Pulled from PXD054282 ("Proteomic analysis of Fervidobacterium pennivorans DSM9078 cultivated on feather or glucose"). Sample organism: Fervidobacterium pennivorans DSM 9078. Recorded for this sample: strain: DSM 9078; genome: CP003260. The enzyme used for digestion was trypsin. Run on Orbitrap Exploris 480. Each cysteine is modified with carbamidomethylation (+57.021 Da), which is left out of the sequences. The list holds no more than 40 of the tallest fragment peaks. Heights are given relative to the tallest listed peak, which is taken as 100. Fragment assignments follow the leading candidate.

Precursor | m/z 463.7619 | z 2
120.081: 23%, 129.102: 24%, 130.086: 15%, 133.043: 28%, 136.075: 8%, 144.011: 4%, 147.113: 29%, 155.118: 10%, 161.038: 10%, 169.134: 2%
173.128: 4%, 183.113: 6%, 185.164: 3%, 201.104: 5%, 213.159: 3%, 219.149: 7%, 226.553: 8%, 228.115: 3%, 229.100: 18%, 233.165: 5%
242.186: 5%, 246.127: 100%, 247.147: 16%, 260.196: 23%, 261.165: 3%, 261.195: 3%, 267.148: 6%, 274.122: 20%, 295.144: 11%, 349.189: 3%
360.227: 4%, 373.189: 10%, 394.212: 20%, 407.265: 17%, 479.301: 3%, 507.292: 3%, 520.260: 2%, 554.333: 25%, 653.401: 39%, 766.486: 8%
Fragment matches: 120.081 is imm(F), 129.102 is y1-H2O, 130.086 is y1-NH3, 133.043 is a1, 147.113 is y1, 185.164 is internal-LV-CO, 213.159 is internal-LV, 242.186 is y2-H2O, 246.127 is a2, 260.196 is y2, 267.148 is internal-FF-CO, 274.122 is b2, 295.144 is internal-FF, 360.227 is internal-LVF, 373.189 is b3, 394.212 is internal-VFF, 407.265 is y3, 520.260 is b4, 554.333 is y4, 653.401 is y5, 766.486 is y6
Candidate: CLVFFLK
Reliability: very high, 99%
Alternative assignments: none in contention
Modifications: only the fixed ones | Molecular formula: C46H71N9O9S | Monoisotopic mass: 925.5095 Da | Error: -0.3 ppm | Protein match: Uncharacterized protein (Ferpe_1672, H9UDY7) | Residues: 103-109 | Species: Fervidobacterium pennivorans | Measured neutral mass: 925.509 Da | Order taken from the database: none